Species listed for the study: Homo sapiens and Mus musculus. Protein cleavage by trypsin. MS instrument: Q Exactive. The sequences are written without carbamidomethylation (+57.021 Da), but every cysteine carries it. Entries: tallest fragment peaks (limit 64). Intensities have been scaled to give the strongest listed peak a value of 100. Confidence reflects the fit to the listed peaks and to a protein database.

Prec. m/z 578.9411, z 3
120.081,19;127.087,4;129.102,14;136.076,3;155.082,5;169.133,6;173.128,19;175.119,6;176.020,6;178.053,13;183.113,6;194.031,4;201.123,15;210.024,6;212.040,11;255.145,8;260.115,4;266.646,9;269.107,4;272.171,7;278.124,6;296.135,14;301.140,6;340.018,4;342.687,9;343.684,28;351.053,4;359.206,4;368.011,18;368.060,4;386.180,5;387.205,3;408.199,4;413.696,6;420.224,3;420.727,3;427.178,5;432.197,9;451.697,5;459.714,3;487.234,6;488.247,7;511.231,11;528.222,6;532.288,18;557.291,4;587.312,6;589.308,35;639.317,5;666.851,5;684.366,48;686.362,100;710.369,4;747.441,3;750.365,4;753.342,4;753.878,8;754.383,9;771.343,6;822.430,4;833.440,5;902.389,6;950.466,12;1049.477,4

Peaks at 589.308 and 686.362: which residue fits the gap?
Observed difference: 97.054. Matching residue: proline (P). Residue mass: 97.053.

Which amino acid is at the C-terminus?
Arginine (R)

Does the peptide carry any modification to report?
No, there is none to report.

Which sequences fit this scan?
- ASHMTKDMFPGPYPR	99%

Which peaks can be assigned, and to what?
y1 175.119
y2 272.171
y4 532.288
y4^2+ 266.646
y5 589.308
y6 686.362
y6^2+ 343.684
b3 296.135
b4 427.178
b5 528.222
b7 771.343
b7^2+ 386.180
b8 902.389
b8^2+ 451.697
y2-NH3 255.145
b3-H2O 278.124
int. PG-CO 127.087
int. PG 155.082
int. HM 269.107
imm F 120.081
imm Y 136.076

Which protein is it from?
NADH dehydrogenase [ubiquinone] 1 beta subcomplex subunit 8, mitochondrial (NDUFB8, O95169, Homo sapiens), residues 29 to 43.

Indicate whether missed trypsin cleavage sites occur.
1, located after K6.

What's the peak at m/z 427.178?
The peak at m/z 427.178 is b4: the first 4 residues (ASHM), charge 1+.

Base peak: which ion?
m/z 686.362, ion y6, the last 6 residues (PGPYPR), charge 1+.